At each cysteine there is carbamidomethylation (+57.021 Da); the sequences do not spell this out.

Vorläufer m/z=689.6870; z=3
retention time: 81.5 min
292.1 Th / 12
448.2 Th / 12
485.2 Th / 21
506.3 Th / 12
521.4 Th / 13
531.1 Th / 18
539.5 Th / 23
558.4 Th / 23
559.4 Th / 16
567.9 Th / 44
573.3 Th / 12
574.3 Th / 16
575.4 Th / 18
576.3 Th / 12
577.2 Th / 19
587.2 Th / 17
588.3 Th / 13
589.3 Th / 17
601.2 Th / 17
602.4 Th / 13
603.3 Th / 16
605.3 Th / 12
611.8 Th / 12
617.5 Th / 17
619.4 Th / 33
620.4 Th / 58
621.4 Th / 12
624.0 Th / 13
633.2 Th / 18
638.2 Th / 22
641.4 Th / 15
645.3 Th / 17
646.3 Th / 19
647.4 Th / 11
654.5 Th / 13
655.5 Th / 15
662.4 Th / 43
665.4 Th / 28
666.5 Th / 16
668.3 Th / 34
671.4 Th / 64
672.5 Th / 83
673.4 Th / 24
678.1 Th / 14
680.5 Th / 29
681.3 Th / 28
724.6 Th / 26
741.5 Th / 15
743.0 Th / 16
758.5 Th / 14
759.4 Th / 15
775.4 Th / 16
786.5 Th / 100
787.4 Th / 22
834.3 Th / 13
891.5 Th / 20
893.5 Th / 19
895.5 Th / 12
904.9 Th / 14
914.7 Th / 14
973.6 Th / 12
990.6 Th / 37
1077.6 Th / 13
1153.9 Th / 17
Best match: STAFNVLTGVYQPTQGEVR - 0.99
Modifications: none | Elemental formula: C91H143N25O30 | Monoisotopic mass: 2066.0433 Da | Precursor mass error: -2.0 ppm | Cleavages seen: 8 of 18 | Source protein: Branched chain amino acid ABC transporter, ATP-binding protein (livG, Q1CXU4) | Species: Myxococcus xanthus | Stretches of unproven order: S1-N5, P13-R19
Explained peaks:
292.1 Th / 12 "?"
448.2 Th / 12 "?"
485.2 Th / 21 "?"
506.3 Th / 12 "?"
521.4 Th / 13 "b5"
531.1 Th / 18 "?"
539.5 Th / 23 "y9++"
558.4 Th / 23 "?"
559.4 Th / 16 "?"
567.9 Th / 44 "?"
573.3 Th / 12 "?"
574.3 Th / 16 "?"
575.4 Th / 18 "?"
576.3 Th / 12 "?"
577.2 Th / 19 "b11++"
587.2 Th / 17 "?"
588.3 Th / 13 "?"
589.3 Th / 17 "?"
601.2 Th / 17 "?"
602.4 Th / 13 "?"
603.3 Th / 16 "b6-NH3"
605.3 Th / 12 "?"
611.8 Th / 12 "?"
617.5 Th / 17 "y11++"
619.4 Th / 33 "?"
620.4 Th / 58 "b6"
621.4 Th / 12 "b6 M+1"
624.0 Th / 13 "?"
633.2 Th / 18 "?"
638.2 Th / 22 "?"
641.4 Th / 15 "b12++"
645.3 Th / 17 "?"
646.3 Th / 19 "?"
647.4 Th / 11 "?"
654.5 Th / 13 "?"
655.5 Th / 15 "?"
662.4 Th / 43 "?"
665.4 Th / 28 "?"
666.5 Th / 16 "?"
668.3 Th / 34 "y12++"
671.4 Th / 64 "y6-H2O"
672.5 Th / 83 "?"
673.4 Th / 24 "?"
678.1 Th / 14 "?"
680.5 Th / 29 "?"
681.3 Th / 28 "?"
724.6 Th / 26 "y13++"
741.5 Th / 15 "?"
743.0 Th / 16 "?"
758.5 Th / 14 "?"
759.4 Th / 15 "?"
775.4 Th / 16 "?"
786.5 Th / 100 "y7"
787.4 Th / 22 "y7 M+1"
834.3 Th / 13 "b8"
891.5 Th / 20 "b9"
893.5 Th / 19 "?"
895.5 Th / 12 "?"
904.9 Th / 14 "?"
914.7 Th / 14 "y8"
973.6 Th / 12 "?"
990.6 Th / 37 "b10 or y18++"
1077.6 Th / 13 "y9"
1153.9 Th / 17 "?"

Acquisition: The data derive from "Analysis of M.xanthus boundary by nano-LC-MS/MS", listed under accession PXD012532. Sample source (organism): Myxococcus xanthus DK 1622. The peptides result from digestion with trypsin. Instrument = LTQ Orbitrap Velos; fragmentation = CID. Fragment m/z values are accurate only to about 0.5.